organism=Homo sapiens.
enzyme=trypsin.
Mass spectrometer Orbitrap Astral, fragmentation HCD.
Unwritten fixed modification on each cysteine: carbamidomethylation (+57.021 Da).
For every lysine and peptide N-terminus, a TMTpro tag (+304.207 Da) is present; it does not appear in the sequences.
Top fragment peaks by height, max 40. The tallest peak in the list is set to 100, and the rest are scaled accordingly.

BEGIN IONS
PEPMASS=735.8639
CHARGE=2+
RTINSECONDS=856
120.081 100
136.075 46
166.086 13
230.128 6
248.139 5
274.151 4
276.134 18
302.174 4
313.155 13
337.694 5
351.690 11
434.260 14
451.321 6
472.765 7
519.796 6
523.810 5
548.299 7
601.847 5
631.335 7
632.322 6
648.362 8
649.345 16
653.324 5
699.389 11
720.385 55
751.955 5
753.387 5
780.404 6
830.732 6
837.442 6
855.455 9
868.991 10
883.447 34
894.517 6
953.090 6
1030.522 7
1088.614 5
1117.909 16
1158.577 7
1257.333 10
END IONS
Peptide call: ENTAYFQFF
Assignment confidence: 99%
Modified residues: only the fixed ones
Precursor mass error: -1.3 ppm
Bond coverage: 8 of 8
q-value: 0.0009
From protein: Microtubule-actin cross-linking factor 1, isoforms 1/2/3/4/5 (MACF1, Q9UPN3)
Protein's organism: Homo sapiens
Measured neutral mass: 1469.713 Da
Termini: one end was not made by the enzyme
Ions assigned:
mz,ion
166.086,y1 +F
313.155,y2 +F
434.260,b1 +E
548.299,b2 +N
649.345,b3 +T
720.385,b4 +A
883.447,b5 +Y
1030.522,b6 +F
1158.577,b7 +Q
631.335,b3-H2O
632.322,b3-NH3
855.455,a5
248.139,internal FQ-CO
276.134,internal FQ
120.081,immonium F
136.075,immonium Y